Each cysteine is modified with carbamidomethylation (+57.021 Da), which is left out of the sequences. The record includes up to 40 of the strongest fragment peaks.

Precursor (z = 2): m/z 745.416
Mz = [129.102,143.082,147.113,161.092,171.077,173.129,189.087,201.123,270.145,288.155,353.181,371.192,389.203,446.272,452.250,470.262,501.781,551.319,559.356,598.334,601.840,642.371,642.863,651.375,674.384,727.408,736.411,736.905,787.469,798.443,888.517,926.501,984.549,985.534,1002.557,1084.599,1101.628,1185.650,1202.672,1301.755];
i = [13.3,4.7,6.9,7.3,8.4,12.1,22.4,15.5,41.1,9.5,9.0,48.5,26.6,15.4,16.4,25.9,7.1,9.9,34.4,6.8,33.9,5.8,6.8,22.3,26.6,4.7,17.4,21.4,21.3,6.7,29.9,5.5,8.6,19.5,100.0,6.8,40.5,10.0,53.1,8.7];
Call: STVTVNTIDLGNKK
Confidence in the match: almost certain
Calculated mass: 1488.8148 Da
Share of listed intensity explained: 94%
Cleavages seen: 10 of 13
Neutral mass: 1488.817 Da
What each peak is:
  129.10 y(1)-H2O
  147.11 y(1)
  161.09 a(2)
  171.08 b(2)-H2O
  173.13 internal TV-CO
  189.09 b(2)
  201.12 internal TV
  270.15 b(3)-H2O
  288.16 b(3)
  371.19 b(4)-H2O
  389.20 b(4)
  446.27 y(4)
  470.26 b(5)-H2O
  501.78 y(9)(2+)
  551.32 y(10)(2+)
  559.36 y(5)
  601.84 y(11)(2+)
  642.37 y(12)-H2O(2+)
  642.86 y(12)-NH3(2+)
  651.38 y(12)(2+)
  674.38 y(6)
  736.41 precursor-H2O(2+)
  736.91 precursor-NH3(2+)
  787.47 y(7)
  798.44 b(8)-H2O
  888.52 y(8)
  984.55 y(9)-H2O
  985.53 y(9)-NH3
  1002.56 y(9)
  1084.60 y(10)-NH3
  1101.63 y(10)
  1185.65 y(11)-NH3
  1202.67 y(11)
  1301.76 y(12)

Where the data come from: Sample conditions: run type: standard; material: synthetic tryptic peptide pool. Fragmentation was carried out by HCD, with Orbitrap Fusion ETD as the instrument. Material: synthetic peptides.